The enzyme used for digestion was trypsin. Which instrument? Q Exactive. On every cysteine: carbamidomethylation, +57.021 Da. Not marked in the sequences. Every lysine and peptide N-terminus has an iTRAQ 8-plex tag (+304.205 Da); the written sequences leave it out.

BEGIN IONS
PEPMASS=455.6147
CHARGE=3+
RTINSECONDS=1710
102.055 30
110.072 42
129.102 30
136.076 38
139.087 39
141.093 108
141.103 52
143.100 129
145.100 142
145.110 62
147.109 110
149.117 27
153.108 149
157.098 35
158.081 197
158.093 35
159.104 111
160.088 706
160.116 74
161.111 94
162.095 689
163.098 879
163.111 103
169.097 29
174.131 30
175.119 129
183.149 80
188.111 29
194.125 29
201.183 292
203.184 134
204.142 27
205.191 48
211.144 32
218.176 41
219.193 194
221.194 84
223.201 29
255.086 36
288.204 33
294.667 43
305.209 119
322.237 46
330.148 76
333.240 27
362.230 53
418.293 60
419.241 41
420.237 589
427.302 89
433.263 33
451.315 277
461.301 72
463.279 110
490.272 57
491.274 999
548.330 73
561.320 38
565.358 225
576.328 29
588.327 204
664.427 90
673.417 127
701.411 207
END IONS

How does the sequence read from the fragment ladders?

In neutral form, the 3+ precursor at m/z 455.6147 has a mass of 1363.822 Da.

y fragments, read from the C-terminus, starting with one water and one proton (19.018):
y1 451.315: +432.297 = K(+304.21)
y2 565.358: +114.043 = N
y3 664.427: +99.069 = V
Difference between MH+ and the last y ion: 700.40 = residues not identified by this step

From a start of one proton (1.007), the b ions read from the N-terminal end:
b1 420.237: +419.230 = D with the terminal +304.21
b2 491.274: +71.037 = A
b3 588.327: +97.053 = P
b4 701.411: +113.084 = L/I
From the end of the b ladder to the whole peptide (MH+, less water): 645.41 = residues not identified by this step

Answer: the peptide is DAPIVNK, with calculated mass 1363.828 Da. The steps do not tell L from I, so the letters chosen there are not shown by the ladders.

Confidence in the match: 99%
Ion assignments: y1 (451.315), y2 (565.358), y3 (664.427), b1 (420.237), b2 (491.274), b3 (588.327), b4 (701.411), y2-NH3 (548.330), a2 (463.279), a4 (673.417), cleaved tag (305.209)